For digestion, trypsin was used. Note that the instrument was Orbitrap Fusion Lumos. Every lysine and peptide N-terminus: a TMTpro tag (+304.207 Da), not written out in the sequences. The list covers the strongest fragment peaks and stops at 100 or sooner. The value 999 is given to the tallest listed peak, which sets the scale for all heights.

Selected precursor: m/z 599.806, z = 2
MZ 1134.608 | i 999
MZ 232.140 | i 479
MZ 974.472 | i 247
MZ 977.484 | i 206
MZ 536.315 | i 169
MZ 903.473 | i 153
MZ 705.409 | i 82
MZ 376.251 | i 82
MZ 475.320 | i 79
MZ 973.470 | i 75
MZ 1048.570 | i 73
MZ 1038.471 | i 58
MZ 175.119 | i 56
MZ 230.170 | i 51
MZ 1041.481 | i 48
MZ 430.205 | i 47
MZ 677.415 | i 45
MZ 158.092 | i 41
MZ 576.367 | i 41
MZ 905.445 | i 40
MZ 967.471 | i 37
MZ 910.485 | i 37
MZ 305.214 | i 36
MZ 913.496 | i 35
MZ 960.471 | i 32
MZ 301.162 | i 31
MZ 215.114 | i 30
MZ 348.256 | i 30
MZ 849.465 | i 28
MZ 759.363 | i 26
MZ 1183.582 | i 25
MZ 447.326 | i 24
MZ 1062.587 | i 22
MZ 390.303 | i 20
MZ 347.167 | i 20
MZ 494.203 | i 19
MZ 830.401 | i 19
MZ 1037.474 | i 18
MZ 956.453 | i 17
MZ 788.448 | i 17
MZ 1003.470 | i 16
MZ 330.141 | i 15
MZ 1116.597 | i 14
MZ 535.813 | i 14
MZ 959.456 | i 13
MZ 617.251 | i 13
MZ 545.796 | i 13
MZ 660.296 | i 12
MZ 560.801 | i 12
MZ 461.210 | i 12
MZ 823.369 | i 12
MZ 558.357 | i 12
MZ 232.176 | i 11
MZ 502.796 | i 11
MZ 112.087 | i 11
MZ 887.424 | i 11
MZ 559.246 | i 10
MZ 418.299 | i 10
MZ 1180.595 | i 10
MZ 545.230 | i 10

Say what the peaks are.
y1 175.119, y2 232.140, y3 347.167, y4 494.203, y7 823.369, b1 376.251, b2 475.320, b3 576.367, b4 705.409, b6 967.471, y1-NH3 158.092, y2-NH3 215.114, y3-NH3 330.141, y4-CH4SO 430.205, y5-CH4SO 559.246, y6-CH4SO 660.296, y7-CH4SO 759.363, b3-H2O 558.357, b5-CH4SO 788.448, b6-CH4SO 903.473, a1 348.256, a2 447.326, a4 677.415, imm R-NH3 112.087, tag ion 305.214

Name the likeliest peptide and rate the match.
AVTEM[Oxidation]N[Deamidated]GR
Match confidence: very strong, 99%
Alternatives: none found

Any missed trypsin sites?
No.